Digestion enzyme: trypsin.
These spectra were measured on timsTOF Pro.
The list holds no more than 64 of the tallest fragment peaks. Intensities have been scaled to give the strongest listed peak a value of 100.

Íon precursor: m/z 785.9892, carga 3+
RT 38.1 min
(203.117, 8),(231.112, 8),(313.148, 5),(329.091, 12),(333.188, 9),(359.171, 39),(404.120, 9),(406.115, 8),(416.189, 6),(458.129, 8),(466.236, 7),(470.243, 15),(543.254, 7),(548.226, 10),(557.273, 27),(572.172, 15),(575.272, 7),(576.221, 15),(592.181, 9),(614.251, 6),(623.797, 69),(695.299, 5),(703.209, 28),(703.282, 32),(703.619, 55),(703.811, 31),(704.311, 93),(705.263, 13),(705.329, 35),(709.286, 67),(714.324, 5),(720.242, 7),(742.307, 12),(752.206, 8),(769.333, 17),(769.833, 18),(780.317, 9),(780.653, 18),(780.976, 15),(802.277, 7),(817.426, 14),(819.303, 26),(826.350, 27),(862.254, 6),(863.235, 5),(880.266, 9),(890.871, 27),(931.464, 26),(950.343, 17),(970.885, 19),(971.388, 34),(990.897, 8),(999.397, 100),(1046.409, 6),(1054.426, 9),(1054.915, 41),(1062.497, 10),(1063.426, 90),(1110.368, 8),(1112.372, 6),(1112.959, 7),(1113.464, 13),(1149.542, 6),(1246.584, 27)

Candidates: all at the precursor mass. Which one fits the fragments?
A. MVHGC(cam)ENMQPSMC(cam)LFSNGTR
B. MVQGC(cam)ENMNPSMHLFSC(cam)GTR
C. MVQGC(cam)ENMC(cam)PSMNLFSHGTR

MVQGC(cam)ENMC(cam)PSMNLFSHGTR, candidate C.

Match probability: 0.99
Marked peaks:
- 203.12: a2
- 231.11: b2
- 333.19: y3
- 359.17: b3
- 404.12: internal-C(cam)EN
- 406.12: internal-NMC(cam)
- 416.19: b4
- 466.24: y8 2+
- 470.24: y4
- 543.25: internal-PSMNL
- 548.23: a5
- 557.27: y5
- 575.27: y10 2+
- 576.22: b5
- 623.80: y11 2+
- 695.30: y12-NH3 2+
- 703.81: y12 2+
- 705.26: b6
- 709.29: y18 3+
- 742.31: y19 3+
- 769.33: y13 2+
- 769.83: y13 2+ iso1
- 780.32: prec-NH3 3+
- 780.65: prec-NH3 3+ iso1
- 802.28: b7-NH3
- 817.43: y7
- 819.30: b7
- 826.35: y14 2+
- 890.87: y15 2+
- 931.46: y8
- 950.34: b8
- 970.89: y16 2+
- 971.39: y16 2+ iso1
- 999.40: y17 2+
- 1054.43: y18-H2O 2+
- 1054.92: y18-NH3 2+
- 1062.50: y9
- 1063.43: y18 2+
- 1110.37: b9
- 1112.96: y19 2+
- 1113.46: y19 2+ iso1
- 1149.54: y10
- 1246.58: y11